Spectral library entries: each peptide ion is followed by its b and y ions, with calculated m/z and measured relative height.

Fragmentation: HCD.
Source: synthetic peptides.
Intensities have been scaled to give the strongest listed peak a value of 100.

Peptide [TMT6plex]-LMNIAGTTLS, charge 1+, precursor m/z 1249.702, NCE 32
343.254 30 b1
474.295 32 b2
588.338 100 b3
701.422 86 b4
772.459 73 b5
829.480 39 b6
930.528 46 b7
1031.576 43 b8
1144.660 26 b9

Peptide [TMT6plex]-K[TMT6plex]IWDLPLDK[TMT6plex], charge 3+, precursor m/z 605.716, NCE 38
294.218 5 b1++
350.760 7 b2++
351.223 7 y4++
376.276 23 y1
443.799 6 b3++
491.303 12 y2
501.313 100 b4++
557.855 18 b5++
587.428 3 b1
604.387 10 y3
606.381 48 b6++
662.923 2 b7++
700.512 1 b2
701.440 30 y4
720.437 6 b8++
814.524 11 y5
929.551 3 y6
1001.618 8 b4
1114.703 3 b5
1115.630 2 y7
1228.714 1 y8

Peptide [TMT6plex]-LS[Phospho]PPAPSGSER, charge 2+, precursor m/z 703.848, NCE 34
175.119 40 y1
304.162 4 y2
343.254 15 b1
448.215 1 y4
449.225 2 y9++
510.253 10 b2
632.300 5 y6
703.337 1 y7
704.358 100 b4
775.395 3 b5
800.390 5 y8
897.442 52 y9
959.480 2 b7
1232.576 4 b10

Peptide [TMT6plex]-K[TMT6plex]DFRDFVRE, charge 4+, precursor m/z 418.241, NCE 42
148.060 4 y1
294.218 12 b1++
304.162 10 y2
335.880 4 b4+++
351.731 100 b2++
374.222 18 b5+++
403.230 14 y3
411.217 5 y6++
423.245 3 b6+++
425.265 8 b3++
456.268 3 b7+++
484.751 34 y7++
503.316 1 b4++
550.298 21 y4
560.829 2 b5++
665.325 23 y5